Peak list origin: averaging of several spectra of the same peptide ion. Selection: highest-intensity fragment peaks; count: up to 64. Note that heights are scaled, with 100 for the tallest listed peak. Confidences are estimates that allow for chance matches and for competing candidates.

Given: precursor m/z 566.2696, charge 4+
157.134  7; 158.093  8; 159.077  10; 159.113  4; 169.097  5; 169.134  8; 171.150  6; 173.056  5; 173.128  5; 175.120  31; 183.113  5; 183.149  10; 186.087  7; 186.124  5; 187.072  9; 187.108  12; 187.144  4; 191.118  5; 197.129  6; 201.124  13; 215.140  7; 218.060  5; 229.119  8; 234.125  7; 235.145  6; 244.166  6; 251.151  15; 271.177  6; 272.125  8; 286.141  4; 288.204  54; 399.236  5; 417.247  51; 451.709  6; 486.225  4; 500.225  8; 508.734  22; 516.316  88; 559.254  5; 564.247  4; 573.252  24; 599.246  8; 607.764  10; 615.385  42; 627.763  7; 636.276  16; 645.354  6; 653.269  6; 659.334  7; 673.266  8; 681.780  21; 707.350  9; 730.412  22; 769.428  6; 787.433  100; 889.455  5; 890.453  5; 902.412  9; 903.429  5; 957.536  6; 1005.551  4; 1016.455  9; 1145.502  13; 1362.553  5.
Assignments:
m/z 787.433: y7
m/z 516.316: y4
m/z 288.204: y2
m/z 417.247: y3
m/z 615.385: y5
m/z 175.120: y1
m/z 573.252: b9 2+
m/z 508.734: b8 2+
m/z 730.412: y6
m/z 681.780: b11 2+
m/z 251.151: b2
m/z 201.124: VE-CO internal
m/z 1145.502: b9
m/z 1016.455: b8
m/z 902.412: b7
m/z 229.119: VE internal
m/z 673.266: b11-NH3 2+
m/z 272.125: GDV internal
m/z 158.093: y1-NH3
m/z 659.334: b5
m/z 271.177: y2-NH3
m/z 653.269: b10 2+
m/z 957.536: y9
m/z 769.428: y7-H2O
m/z 451.709: b7 2+
m/z 218.060: C[Carbamidomethyl]G internal
m/z 903.429: b7 iso1
m/z 173.056: GD internal
m/z 1362.553: b11
m/z 399.236: y3-H2O
m/z 564.247: b9-H2O 2+
m/z 286.141: IGD internal
Call: LHVH[Carbamidomethyl]DENNEC[Carbamidomethyl]GIGDVVEIR
Probability: 80%
Also possible: LHVHD[Carbamidomethyl]ENNEC[Carbamidomethyl]GIGDVVEIR, 10%
Localization is not certain.
Protein match: Small ribosomal subunit protein uS17 (rpsQ, P0AG63); Protein positions: 44-62

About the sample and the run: Material from Escherichia coli was analysed. Fragmented using HCD.